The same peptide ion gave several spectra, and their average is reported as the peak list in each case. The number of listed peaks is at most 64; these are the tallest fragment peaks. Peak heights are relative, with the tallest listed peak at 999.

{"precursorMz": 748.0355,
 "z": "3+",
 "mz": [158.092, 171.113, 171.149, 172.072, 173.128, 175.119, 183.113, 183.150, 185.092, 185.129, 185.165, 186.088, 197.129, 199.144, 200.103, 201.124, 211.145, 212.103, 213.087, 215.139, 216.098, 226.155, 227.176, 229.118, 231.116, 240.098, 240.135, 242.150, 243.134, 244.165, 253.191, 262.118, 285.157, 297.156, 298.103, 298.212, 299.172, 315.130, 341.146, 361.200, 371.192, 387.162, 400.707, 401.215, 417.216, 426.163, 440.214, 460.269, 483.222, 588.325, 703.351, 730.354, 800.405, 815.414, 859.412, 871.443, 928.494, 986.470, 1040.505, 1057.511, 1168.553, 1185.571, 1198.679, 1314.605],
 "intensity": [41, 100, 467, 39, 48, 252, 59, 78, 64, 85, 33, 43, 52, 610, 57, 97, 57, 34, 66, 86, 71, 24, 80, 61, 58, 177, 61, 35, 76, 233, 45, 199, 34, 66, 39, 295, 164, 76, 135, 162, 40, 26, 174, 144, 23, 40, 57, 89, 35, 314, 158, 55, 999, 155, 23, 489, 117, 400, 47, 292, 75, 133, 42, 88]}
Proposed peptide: VVVMSQGNIEQADAPDQVWR
Probability correct: 0.75
Next best: VVVMSQGNIEQADAPN[+0.9840]QVWR - 0.10
Marked peaks (top candidate):
mz,ion
158.09,y1-NH3
171.15,a2
172.07,internal-GN
175.12,y1
185.09,internal-PD-CO
186.09,internal-QG
199.14,b2
200.10,internal-QA
213.09,internal-PD
215.14,internal-IE-CO
216.10,internal-SQ
231.12,internal-VM
243.13,internal-IE
285.16,internal-GNI
298.21,b3
315.13,internal-QAD
341.15,internal-PDQ
361.20,y2
371.19,internal-IEQ
387.16,internal-SQGN
400.71,y6^2+
401.22,y6^2+ iso1
417.22,internal-VVMS
440.21,internal-PDQV
460.27,y3
588.33,y4
703.35,y5
800.41,y6
815.41,b8
871.44,y7
928.49,b9
986.47,y8
1040.51,b10-NH3
1168.55,b11-NH3
1314.61,y11

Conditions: Sample origin: Escherichia coli. Fragmentation type: HCD.